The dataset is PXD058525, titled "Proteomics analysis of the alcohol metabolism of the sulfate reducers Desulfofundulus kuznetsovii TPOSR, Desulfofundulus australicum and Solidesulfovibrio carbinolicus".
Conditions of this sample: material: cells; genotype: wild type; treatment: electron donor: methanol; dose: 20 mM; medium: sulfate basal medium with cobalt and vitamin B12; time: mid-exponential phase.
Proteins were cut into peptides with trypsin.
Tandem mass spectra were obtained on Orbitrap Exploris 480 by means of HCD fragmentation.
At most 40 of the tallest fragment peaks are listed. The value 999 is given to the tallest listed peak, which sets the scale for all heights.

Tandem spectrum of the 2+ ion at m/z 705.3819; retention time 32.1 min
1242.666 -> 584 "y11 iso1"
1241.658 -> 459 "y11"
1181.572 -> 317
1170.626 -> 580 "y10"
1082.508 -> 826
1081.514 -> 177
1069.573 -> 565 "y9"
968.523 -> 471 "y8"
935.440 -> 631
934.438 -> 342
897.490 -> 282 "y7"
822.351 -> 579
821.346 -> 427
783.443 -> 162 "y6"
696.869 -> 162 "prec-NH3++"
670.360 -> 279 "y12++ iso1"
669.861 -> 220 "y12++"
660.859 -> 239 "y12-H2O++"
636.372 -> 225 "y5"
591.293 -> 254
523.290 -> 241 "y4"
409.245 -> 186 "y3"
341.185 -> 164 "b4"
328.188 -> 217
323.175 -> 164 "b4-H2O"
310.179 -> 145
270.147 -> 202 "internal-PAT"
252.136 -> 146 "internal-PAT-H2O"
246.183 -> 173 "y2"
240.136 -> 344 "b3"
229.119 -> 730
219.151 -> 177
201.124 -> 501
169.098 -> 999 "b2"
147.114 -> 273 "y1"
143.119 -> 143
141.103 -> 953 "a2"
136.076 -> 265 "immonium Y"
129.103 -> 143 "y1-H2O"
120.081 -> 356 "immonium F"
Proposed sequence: APATTANFLNYVK (99%)
Modified residues: none
Elemental formula: C65H100N16O19
Monoisotopic mass: 1408.7351 Da
Share of listed intensity explained: 62%
Bonds covered: 12 of 12
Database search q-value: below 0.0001
From protein: Peptidyl-prolyl cis-trans isomerase (C3Y92_08645, A0A4P6I0N0)
Residues: 57-69
Measured neutral mass: 1408.749 Da
Order taken from the database: none
Probably co-isolated: EVVFLDDGEMVR (2+), giving b2 229.119, b3 328.188, y5 591.293, y7 821.346, y8 934.438